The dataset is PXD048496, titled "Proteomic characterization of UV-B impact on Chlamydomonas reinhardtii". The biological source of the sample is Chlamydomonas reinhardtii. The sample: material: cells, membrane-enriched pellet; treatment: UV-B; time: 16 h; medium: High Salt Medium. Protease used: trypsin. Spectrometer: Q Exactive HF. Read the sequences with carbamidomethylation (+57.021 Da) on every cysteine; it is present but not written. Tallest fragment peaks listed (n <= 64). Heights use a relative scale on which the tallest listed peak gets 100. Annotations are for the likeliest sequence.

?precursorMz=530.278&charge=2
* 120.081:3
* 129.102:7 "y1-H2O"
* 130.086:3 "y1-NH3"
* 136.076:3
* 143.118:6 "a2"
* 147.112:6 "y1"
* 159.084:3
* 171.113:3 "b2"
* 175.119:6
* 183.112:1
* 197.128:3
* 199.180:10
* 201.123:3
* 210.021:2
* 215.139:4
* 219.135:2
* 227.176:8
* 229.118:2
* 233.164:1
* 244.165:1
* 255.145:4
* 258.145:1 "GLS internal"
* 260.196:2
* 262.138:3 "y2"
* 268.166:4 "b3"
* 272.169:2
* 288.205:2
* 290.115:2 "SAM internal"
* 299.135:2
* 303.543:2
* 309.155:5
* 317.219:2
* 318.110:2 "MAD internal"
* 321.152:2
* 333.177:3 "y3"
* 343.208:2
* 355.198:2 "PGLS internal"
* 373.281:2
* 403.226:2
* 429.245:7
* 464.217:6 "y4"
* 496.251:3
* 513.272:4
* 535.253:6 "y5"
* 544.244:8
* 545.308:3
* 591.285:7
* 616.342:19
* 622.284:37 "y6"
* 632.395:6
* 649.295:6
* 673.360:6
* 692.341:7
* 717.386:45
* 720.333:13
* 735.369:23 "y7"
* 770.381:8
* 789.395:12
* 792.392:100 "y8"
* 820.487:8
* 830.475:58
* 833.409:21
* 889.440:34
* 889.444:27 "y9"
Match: AVPGLSAMADK
P(correct): 0.99
Runners-up: -
Modifications: none
Molecular formula: C45H78N12O15S
Bonds covered: 9 of 10
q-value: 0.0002
Species: Chlamydomonas reinhardtii
Neutral mass: 1058.541 Da